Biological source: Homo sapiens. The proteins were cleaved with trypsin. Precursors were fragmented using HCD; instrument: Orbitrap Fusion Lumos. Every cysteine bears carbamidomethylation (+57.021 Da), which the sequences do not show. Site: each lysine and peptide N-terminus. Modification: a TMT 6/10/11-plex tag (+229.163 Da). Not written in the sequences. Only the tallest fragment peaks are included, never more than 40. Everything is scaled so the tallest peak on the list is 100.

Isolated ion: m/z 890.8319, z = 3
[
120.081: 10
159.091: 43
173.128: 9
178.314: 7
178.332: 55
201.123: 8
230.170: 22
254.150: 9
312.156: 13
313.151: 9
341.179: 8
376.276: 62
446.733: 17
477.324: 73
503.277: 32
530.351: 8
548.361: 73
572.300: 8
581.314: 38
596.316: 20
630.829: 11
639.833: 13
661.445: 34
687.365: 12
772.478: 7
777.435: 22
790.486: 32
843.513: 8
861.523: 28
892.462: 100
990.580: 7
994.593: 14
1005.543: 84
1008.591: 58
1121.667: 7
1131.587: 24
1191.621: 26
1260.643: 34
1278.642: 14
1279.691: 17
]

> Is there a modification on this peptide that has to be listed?
None to report.

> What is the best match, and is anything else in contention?
YSTPVDIWSIGTIFAELATK
Estimated probability: 99%

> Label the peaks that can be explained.
120.081: immonium F
159.091: immonium W
173.128: internal SI-CO
201.123: internal SI
230.170: intact tag
312.156: internal PVD
376.276: y1
477.324: y2
530.351: y3-H2O
548.361: y3
581.314: b3
661.445: y4
772.478: y5-H2O
777.435: b5
790.486: y5
843.513: y6-H2O
861.523: y6
892.462: b6
990.580: y7-H2O
1005.543: b7
1008.591: y7
1121.667: y8
1191.621: b8
1260.643: b9-H2O
1278.642: b9